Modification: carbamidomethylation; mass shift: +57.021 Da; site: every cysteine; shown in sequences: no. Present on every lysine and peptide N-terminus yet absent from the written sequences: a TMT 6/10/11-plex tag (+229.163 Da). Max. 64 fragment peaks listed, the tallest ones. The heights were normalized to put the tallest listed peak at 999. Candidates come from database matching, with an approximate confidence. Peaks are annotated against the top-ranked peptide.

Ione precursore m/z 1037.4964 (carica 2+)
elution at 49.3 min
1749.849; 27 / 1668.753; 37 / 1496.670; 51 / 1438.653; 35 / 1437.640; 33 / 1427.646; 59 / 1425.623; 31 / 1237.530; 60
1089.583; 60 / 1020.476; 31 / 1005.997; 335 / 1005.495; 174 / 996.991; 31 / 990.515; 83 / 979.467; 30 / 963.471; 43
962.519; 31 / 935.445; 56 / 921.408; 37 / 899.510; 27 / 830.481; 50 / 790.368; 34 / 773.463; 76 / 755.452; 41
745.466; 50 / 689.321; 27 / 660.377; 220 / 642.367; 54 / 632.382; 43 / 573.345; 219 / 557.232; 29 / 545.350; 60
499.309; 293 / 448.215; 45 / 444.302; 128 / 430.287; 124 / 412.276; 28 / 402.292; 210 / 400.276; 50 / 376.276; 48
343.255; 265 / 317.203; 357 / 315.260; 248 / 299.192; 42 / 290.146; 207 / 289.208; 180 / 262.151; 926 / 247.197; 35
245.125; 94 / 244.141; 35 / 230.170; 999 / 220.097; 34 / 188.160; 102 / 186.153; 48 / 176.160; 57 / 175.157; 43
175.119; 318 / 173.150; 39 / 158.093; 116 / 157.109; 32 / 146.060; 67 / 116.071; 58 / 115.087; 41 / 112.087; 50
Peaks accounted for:
y1	175.119
y2	262.151
y4	448.215
b1	343.255
b2	444.302
b3	573.345
b4	660.377
b5	773.463
b6	830.481
b7	990.515
b8	1089.583
y1-H2O	157.109
y1-NH3	158.093
y2-H2O	244.141
y2-NH3	245.125
y9-CH4SO	921.408
y10-CH4SO	1020.476
y12-CH4SO	1237.530
y14-CH4SO	1437.640
b4-H2O	642.367
b5-H2O	755.452
a1	315.260
a3	545.350
a4	632.382
a5	745.466
a7	962.519
p-CH4SO++	1005.495
immonium R-NH3	112.087
cleaved tag	230.170
p-CH4SO++ 13C	1005.997
y14-CH4SO 13C	1438.653
First choice: ITESIGCVM[Oxidation]TGMTADSR, moderate / ITESIGCVMTGM[Oxidation]TADSR, very low
Species: Mus musculus

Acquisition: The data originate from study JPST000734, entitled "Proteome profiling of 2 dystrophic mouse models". The sample was taken from Mus musculus. Sample details: strain: C57BL/6 background; material: tibialis anterior muscle; health: mixed: healthy and Duchenne muscular dystrophy models; time: 16 weeks of age; multiplexed genotypes: wild type, mdx, mdx52 (3 mice each); fraction: IEF fraction 34. The digest was prepared with trypsin. Fragmentation: HCD; instrument: Q Exactive.